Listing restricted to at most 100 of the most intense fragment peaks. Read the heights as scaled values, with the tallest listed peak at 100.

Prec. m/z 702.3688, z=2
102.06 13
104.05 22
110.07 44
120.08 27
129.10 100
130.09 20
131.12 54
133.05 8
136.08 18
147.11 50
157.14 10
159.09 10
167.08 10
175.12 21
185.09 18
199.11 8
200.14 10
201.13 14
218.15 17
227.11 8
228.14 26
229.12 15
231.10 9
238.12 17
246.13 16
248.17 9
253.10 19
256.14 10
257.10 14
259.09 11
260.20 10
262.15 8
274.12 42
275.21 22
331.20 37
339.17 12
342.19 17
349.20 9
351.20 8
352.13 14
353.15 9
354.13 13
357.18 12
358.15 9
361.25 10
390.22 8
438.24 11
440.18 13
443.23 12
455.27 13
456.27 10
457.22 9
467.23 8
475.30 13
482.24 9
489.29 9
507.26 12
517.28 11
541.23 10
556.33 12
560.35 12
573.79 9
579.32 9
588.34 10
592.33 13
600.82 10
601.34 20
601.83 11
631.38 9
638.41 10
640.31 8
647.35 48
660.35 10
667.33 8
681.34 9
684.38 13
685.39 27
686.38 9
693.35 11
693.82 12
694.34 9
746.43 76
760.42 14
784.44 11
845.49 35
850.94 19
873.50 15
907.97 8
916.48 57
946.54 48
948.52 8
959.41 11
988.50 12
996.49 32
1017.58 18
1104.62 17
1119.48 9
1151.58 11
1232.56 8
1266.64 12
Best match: DSPSATVVSAVQSR
Reliability: high, 99%
PTMs: none | Chemical formula: C57H98N18O23 | Calculated monoisotopic mass: 1402.7052 Da | Matched intensity: 21% | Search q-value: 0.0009 | Species: Homo sapiens | Peptide ends: one end was not made by the enzyme
Peak identities: 175.12 -> y(1), 262.15 -> y(2), 357.18 -> internal-PSAT, 390.22 -> y(3), 440.18 -> b(5)-H2O, 489.29 -> y(4), 541.23 -> b(6)-H2O, 592.33 -> y(12)-H2O(2+), 601.34 -> y(12)(2+), 640.31 -> b(7)-H2O, 647.35 -> y(6), 746.43 -> y(7), 845.49 -> y(8), 946.54 -> y(9), 1017.58 -> y(10), 1104.62 -> y(11)

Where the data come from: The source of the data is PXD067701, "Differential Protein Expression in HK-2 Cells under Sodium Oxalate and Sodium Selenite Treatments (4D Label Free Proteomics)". Species sampled: Homo sapiens. Sample conditions: strain: HK-2; material: cells. The enzyme used for digestion was trypsin. Run on Q Exactive, fragmented with HCD.